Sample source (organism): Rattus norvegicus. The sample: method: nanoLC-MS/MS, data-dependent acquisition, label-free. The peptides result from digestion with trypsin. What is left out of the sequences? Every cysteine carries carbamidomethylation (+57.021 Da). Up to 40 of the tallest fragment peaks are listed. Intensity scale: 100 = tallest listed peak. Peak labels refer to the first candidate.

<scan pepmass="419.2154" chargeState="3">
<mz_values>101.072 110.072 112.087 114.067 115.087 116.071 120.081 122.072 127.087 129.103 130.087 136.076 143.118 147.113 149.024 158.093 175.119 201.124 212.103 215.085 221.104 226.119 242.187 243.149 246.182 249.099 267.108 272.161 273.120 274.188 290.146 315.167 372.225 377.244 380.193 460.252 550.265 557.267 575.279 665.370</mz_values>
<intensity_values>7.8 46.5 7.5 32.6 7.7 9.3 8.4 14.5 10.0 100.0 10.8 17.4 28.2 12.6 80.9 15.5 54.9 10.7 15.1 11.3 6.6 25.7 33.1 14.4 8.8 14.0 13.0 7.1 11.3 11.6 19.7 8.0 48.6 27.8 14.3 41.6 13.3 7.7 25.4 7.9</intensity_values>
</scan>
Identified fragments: y1 175.119, y2 290.146, y4 460.252, y5 575.279, b3 380.193, y1-17 158.093, y2-17 273.120, y5-18 557.267, b5-18 550.265, H immonium 110.072, R-17 immonium 112.087
Peptide call: IEHSTLDGLDR, confident
Formula: C52H86N16O20; Precursor mass error: +3.1 ppm; Share of listed intensity explained: 30%; Backbone bonds with an ion: 5 of 10; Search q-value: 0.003; Measured neutral mass: 1254.624 Da; Order not shown by the fragments: I1-H3, S4-L6, G8-L9